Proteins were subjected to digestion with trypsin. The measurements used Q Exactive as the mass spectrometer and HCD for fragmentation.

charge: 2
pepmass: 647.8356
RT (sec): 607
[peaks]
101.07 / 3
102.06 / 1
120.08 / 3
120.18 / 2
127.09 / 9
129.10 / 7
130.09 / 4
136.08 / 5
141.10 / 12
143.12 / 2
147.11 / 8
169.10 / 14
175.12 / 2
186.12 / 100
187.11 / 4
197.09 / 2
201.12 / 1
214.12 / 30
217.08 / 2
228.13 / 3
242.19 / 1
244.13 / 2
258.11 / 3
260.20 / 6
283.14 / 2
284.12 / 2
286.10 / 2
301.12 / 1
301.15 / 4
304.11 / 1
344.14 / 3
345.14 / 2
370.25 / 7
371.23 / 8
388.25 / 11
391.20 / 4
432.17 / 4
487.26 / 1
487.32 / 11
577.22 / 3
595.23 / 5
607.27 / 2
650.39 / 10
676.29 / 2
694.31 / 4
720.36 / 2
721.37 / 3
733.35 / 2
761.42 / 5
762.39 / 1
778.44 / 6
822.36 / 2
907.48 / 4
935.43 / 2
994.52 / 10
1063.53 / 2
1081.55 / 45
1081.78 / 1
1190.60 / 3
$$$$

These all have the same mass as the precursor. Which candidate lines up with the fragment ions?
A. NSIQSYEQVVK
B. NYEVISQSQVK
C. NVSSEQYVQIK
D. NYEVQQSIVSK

The answer is NVSSEQYVQIK, option C.

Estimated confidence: very strong
Fragment matches: a2 = 186.12 | y9 = 1081.55 | b2 = 214.12 | internal VS-H2O = 169.10 | y3 = 388.25 | y4 = 487.32 | y8 = 994.52 | y5 = 650.39 | y1 = 147.11 | y3-NH3 = 371.23 | y3-H2O = 370.25 | y1-H2O = 129.10 | y2 = 260.20 | y6 = 778.44 | imm Y = 136.08 | y6-NH3 = 761.42 | y7 = 907.48 | y1-NH3 = 130.09 | b3 = 301.15 | internal SSEQ = 432.17 | internal VS = 187.11 | internal QYV = 391.20 | internal EQ = 258.11 | imm Q = 101.07 | internal VQ = 228.13 | b2-NH3 = 197.09 | internal SSE-H2O = 286.10 | b3-H2O = 283.14 | internal SE = 217.08 | internal SEQ = 345.14 | b3-NH3 = 284.12 | y2-H2O = 242.19 | imm E = 102.06 | internal SSE = 304.11